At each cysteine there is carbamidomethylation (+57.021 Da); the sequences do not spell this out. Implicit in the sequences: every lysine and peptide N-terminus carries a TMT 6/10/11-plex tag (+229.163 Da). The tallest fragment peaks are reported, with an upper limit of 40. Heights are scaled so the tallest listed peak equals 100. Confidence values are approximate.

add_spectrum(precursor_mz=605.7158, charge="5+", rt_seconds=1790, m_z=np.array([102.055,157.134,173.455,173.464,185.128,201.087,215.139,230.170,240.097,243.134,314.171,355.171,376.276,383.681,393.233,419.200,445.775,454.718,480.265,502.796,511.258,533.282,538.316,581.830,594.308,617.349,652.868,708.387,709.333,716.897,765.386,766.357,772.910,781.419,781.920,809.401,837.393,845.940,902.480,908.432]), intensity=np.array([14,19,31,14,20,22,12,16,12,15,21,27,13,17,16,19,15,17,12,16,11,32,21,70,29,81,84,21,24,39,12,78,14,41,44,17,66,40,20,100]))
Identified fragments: 533.282 -> y4, 445.775 -> y5^2+ +K, 502.796 -> y6^2+ +N, 538.316 -> y7^2+ +A, 581.830 -> y8^2+ +S, 617.349 -> y9^2+ +A, 652.868 -> y10^2+ +A, 716.897 -> y11^2+ +Q, 781.419 -> y12^2+ +E, 845.940 -> y13^2+ +E, 902.480 -> y14^2+ +L, 393.233 -> b1 +Y, 480.265 -> b2 +S, 594.308 -> b3 +N, 709.333 -> b4 +D, 766.357 -> b5 +G, 837.393 -> b6 +A, 908.432 -> b7 +A, 419.200 -> y3-NH3, 708.387 -> y11-NH3^2+, 772.910 -> y12-NH3^2+, 809.401 -> a6, 157.134 -> int. AL-CO, 185.128 -> int. AL, 201.087 -> int. AE, 215.139 -> int. EL-CO, 243.134 -> int. EL, 314.171 -> int. LAE, 102.055 -> immonium E, 230.170 -> tag ion, 781.920 -> y12^2+ isotope
Interpretation: YSNDGAALAELEEQAASANKPNFR, probability 0.99
PTMs: only the fixed ones
Error: +2.4 ppm
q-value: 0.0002
From protein: A-kinase anchor protein 4 (AKAP4, Q5JQC9)
Protein positions: 714-737
Protein's organism: Homo sapiens
Stretches of unproven order: L8-E10, P21-R24

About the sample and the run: Source species: Homo sapiens. Experimental condition: material: sperm from semen; clinical group: normal. Protease used: trypsin. Spectra from Orbitrap Fusion, fragmentation method HCD.